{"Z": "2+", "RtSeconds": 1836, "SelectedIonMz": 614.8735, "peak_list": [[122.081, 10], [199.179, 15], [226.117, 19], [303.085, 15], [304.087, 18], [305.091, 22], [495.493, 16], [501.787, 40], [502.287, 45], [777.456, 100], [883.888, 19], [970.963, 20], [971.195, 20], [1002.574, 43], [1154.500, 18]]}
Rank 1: LLPQTFILQR
Confidence in the match: about even, 60%
Also possible: something unlisted (about even, 40%)
Matched peaks: a2 (199.179), int. PQ (226.117), y8++ (501.787), y8++ isotope (502.287), y6 (777.456), y8 (1002.574)

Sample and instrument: The sample analysed here came from Spironucleus salmonicida. Conditions of this sample: extract: native anti-HA co-immunoprecipitation eluate. Digestion: trypsin. MS instrument: Orbitrap Fusion Lumos.